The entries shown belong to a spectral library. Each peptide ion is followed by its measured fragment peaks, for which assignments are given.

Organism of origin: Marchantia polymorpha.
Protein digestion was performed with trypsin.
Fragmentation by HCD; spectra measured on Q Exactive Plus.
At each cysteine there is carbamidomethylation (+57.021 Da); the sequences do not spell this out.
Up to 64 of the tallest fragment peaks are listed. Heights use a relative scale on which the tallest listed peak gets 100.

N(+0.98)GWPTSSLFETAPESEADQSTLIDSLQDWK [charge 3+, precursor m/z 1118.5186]
#1 101.0711: 9 (imm. Q)
#2 129.1018: 9 (y1-H2O)
#3 130.0857: 15 (y1-NH3)
#4 147.1121: 27 (y1)
#5 159.0909: 57 (imm. W)
#6 187.0854: 6
#7 199.1066: 15 (internal-PT)
#8 217.0804: 7 (internal-ES)
#9 227.1007: 22 (internal-PE)
#10 244.0917: 12 (internal-DQ)
#11 286.1365: 6 (internal-PTS)
#12 296.1226: 9 (internal-PES-H2O)
#13 314.1332: 11 (internal-PES)
#14 333.1907: 52 (y2)
#15 359.1332: 17 (b3)
#16 425.1665: 11
#17 443.1752: 12 (internal-PESE)
#18 448.2164: 42 (y3)
#19 456.1868: 6 (b4)
#20 468.2435: 9
#21 486.2538: 7 (internal-PTSSL)
#22 496.2042: 7
#23 514.2119: 14 (internal-PESEA)
#24 541.2319: 7
#25 557.2263: 9 (b5)
#26 559.2390: 16
#27 576.2747: 34 (y4)
#28 629.2360: 29 (internal-PESEAD)
#29 633.3205: 12 (internal-PTSSLF)
#30 646.2634: 9
#31 689.3547: 18 (y5)
#32 731.2979: 9 (b7)
#33 757.2959: 26
#34 762.3593: 17
#35 776.3914: 44 (y6)
#36 826.3478: 10
#37 828.3420: 6
#38 844.3744: 17 (b8)
#39 891.4163: 100 (y7)
#40 909.3555: 12
#41 916.4297: 14
#42 927.3639: 8
#43 934.4421: 14
#44 973.4368: 9 (b9-H2O)
#45 991.4400: 16 (b9)
#46 1004.5015: 81 (y8)
#47 1013.9705: 7
#48 1022.4690: 7 (y18-H2O++)
#49 1022.9626: 17 (y18-NH3++)
#50 1031.4783: 34 (y18++)
#51 1058.4572: 6
#52 1120.4856: 12 (b10)
#53 1143.5247: 6
#54 1203.5182: 8 (b11-H2O)
#55 1218.6277: 34 (y10)
#56 1221.5249: 12 (b11)
#57 1256.5386: 13
#58 1274.5657: 35 (b12-H2O)
#59 1292.5780: 28 (b12)
#60 1305.6647: 40 (y11)
#61 1416.6809: 12 (y12-NH3)
#62 1433.7047: 8 (y12)
#63 1548.7209: 14
#64 1619.7480: 12 (y29++)
Confidence in the match: confident

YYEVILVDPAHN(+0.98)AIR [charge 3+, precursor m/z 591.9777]
#1 101.0710: 4
#2 110.0714: 4 (imm. H)
#3 120.0808: 5
#4 129.1022: 4
#5 130.0653: 4
#6 136.0754: 100 (imm. Y)
#7 143.1178: 5
#8 147.1127: 4
#9 159.0911: 16
#10 171.1492: 9
#11 175.1187: 20 (y1)
#12 185.1642: 14 (internal-VI-CO)
#13 186.0868: 11
#14 199.1441: 5
#15 199.1798: 12 (internal-IL-CO)
#16 201.1224: 12 (internal-EV-CO)
#17 213.1593: 15 (internal-VI)
#18 221.1272: 9
#19 227.1747: 13 (internal-IL)
#20 229.1175: 17 (internal-EV)
#21 243.1080: 24
#22 288.2030: 6 (y2)
#23 293.1123: 12 (internal-YE)
#24 299.1383: 79 (a2)
#25 306.1659: 11 (y5++)
#26 310.1854: 7
#27 311.1697: 12
#28 326.2432: 6 (internal-VIL)
#29 327.1327: 32 (b2)
#30 328.1893: 7
#31 342.2018: 15 (internal-EVI)
#32 359.2392: 34 (y3)
#33 390.2109: 44 (y7++)
#34 392.1798: 8 (internal-YEV)
#35 405.2535: 4
#36 441.2707: 4 (internal-ILVD)
#37 447.7243: 19 (y8++)
#38 455.2859: 6 (internal-EVIL)
#39 456.1754: 21 (b3)
#40 467.2751: 4
#41 472.3236: 16
#42 474.2658: 14 (y4)
#43 497.2571: 14 (y9++)
#44 548.3571: 5
#45 553.7993: 23 (y10++)
#46 555.2414: 5 (b4)
#47 582.8459: 5
#48 585.4070: 7
#49 610.2932: 11
#50 610.3445: 11 (y11++)
#51 611.3230: 10 (y5)
#52 659.8763: 4 (y12++)
#53 682.3658: 4 (y6)
#54 699.4509: 21
#55 724.3983: 5 (y13++)
#56 779.4138: 58 (y7)
#57 796.3735: 5
#58 810.4749: 6
#59 827.5082: 45
#60 894.4418: 27 (y8)
#61 940.5918: 4
#62 993.5103: 19 (y9)
#63 997.6121: 14
#64 1106.6011: 9 (y10)
Confidence in the match: confident

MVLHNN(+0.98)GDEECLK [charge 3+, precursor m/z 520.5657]
#1 101.0709: 6
#2 102.0550: 16 (imm. E)
#3 104.0529: 82 (imm. M)
#4 110.0712: 39 (imm. H)
#5 120.0805: 23
#6 129.1019: 30 (y1-H2O)
#7 130.0858: 23 (y1-NH3)
#8 133.0424: 9 (imm. C(cam))
#9 136.0750: 10
#10 143.0811: 5
#11 143.1170: 7
#12 147.1122: 38 (y1)
#13 158.0994: 39
#14 166.0607: 15
#15 167.0549: 17
#16 171.1481: 15
#17 173.0912: 8
#18 173.1275: 6
#19 175.1185: 10
#20 185.1638: 7
#21 189.0856: 6
#22 195.0754: 5
#23 201.1222: 7
#24 203.1204: 100 (a2)
#25 217.0806: 6
#26 218.1486: 5
#27 223.1548: 10 (internal-LH-CO)
#28 231.1152: 16 (b2)
#29 234.1232: 9
#30 239.0941: 5
#31 251.1492: 45 (internal-LH)
#32 252.1076: 11 (internal-HN)
#33 260.1965: 10 (y2)
#34 272.1709: 15
#35 299.0601: 38
#36 301.0576: 38
#37 331.6647: 5
#38 346.9716: 5
#39 350.2174: 17 (internal-VLH)
#40 361.0246: 11
#41 365.1909: 7 (internal-LHN)
#42 417.0332: 21
#43 420.2264: 17 (y3)
#44 480.2208: 7 (internal-LHNN(+0.98))
#45 549.2714: 15 (y4)
#46 569.2762: 5
#47 593.3114: 5
#48 599.7419: 7 (y10-H2O++)
#49 600.2365: 9 (y10-NH3++)
#50 607.6136: 7
#51 608.7453: 55 (y10++)
#52 647.7687: 5
#53 656.7754: 6 (y11-NH3++)
#54 660.2994: 6 (y5-H2O)
#55 665.2880: 25 (y11++)
#56 678.3099: 16 (y5)
#57 680.2903: 6
#58 705.8104: 5 (y12-H2O++)
#59 714.8237: 16 (y12++)
#60 793.3412: 10 (y6)
#61 850.3549: 33 (y7)
#62 965.3837: 19 (y8)
#63 1062.3998: 7 (y9-NH3)
#64 1079.4252: 39 (y9)
Confidence in the match: confident

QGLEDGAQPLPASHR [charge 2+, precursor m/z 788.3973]
#1 101.0714: 3 (a1)
#2 102.0556: 3 (imm. E)
#3 118.4782: 3
#4 118.6658: 3
#5 118.7584: 4
#6 136.0754: 34
#7 138.1332: 3
#8 141.1061: 3
#9 172.3323: 3
#10 175.1187: 15 (y1)
#11 186.0872: 12 (b2)
#12 219.8119: 3
#13 233.0915: 10
#14 254.1485: 4
#15 261.0851: 4
#16 266.8975: 3
#17 266.9959: 4
#18 278.1133: 11
#19 282.1440: 6 (b3-NH3)
#20 299.1710: 12 (b3)
#21 301.5562: 3
#22 312.1786: 4 (y2)
#23 372.1511: 3 (internal-DGAQ)
#24 411.1869: 6 (b4-NH3)
#25 444.2430: 5 (y8-H2O++)
#26 473.7625: 3
#27 474.2718: 3
#28 474.5734: 3
#29 525.2280: 9 (b5-H2O)
#30 526.2152: 5 (b5-NH3)
#31 543.2390: 8 (b5)
#32 565.2262: 4
#33 567.2990: 59 (y5)
#34 583.2323: 18 (b6-NH3)
#35 610.2977: 5
#36 636.2557: 4
#37 654.2693: 9 (b7-NH3)
#38 672.3005: 4
#39 680.3867: 6 (y6)
#40 684.2539: 4
#41 688.3189: 4
#42 724.3247: 5
#43 770.8649: 8
#44 777.4352: 100 (y7)
#45 779.3890: 48 (precursor-H2O++)
#46 781.3420: 8 (b8-H2O)
#47 782.3332: 6 (b8-NH3)
#48 799.3580: 4 (b8)
#49 811.3662: 9
#50 888.4698: 6 (y8-NH3)
#51 898.3936: 4
#52 905.4916: 21 (y8)
#53 925.4582: 4
#54 967.4454: 3
#55 976.5323: 7 (y9)
#56 1010.9309: 7
#57 1033.5513: 27 (y10)
#58 1042.9301: 7
#59 1067.9443: 5
#60 1148.5980: 14
#61 1149.5735: 5
#62 1277.6136: 12 (y12)
Confidence in the match: confident